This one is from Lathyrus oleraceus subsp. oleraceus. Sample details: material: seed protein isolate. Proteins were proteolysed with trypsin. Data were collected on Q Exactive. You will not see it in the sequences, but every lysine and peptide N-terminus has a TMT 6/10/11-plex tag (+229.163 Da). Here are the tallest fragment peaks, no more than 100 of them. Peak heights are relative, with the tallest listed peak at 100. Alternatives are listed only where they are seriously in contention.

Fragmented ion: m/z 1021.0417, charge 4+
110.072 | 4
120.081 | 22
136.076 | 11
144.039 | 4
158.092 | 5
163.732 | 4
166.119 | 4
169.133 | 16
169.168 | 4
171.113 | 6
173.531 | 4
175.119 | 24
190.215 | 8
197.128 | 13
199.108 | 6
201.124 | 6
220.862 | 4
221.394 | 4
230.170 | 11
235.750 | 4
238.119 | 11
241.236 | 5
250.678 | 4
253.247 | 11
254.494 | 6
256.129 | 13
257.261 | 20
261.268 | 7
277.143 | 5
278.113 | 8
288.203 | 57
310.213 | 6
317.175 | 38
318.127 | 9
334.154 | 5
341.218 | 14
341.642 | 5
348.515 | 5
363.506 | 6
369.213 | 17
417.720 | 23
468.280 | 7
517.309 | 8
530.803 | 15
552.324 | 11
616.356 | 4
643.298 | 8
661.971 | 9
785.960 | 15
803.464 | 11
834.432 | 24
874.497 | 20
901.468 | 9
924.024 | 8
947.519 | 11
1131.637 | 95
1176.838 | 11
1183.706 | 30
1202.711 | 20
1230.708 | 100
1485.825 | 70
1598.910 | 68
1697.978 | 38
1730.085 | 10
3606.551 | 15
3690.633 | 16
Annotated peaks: 175.119 (y1+), 288.203 (y2+), 803.464 (y7+), 874.497 (y8+), 1183.706 (y11+), 834.432 (b5+), 417.720 (b5++), 947.519 (b6+), 530.803 (b7++), 1131.637 (b8+), 1230.708 (b9+), 1485.825 (b12+), 1598.910 (b13+), 1697.978 (b14+), 158.092 (y1-NH3+), 1202.711 (a9+), 169.133 (internal-VP-CO), 171.113 (internal-AV), 197.128 (internal-VP), 199.108 (internal-PT), 201.124 (internal-SL), 238.119 (internal-PTG-H2O), 256.129 (internal-PTG), 278.113 (internal-YN), 310.213 (internal-PVI), 318.127 (internal-WM), 334.154 (internal-FW), 369.213 (internal-AVPT), 468.280 (internal-PTGIV), 120.081 (imm(F)), 136.076 (imm(Y)), 230.170 (intact tag)
Candidate sequences:
#1 FREGDIIAVPTGIVFWMYNDQDTPVIAVSLTDIR (highly likely)
Error: +3.5 ppm
Explained intensity: 72%
Precursor neutral mass: 4080.138 Da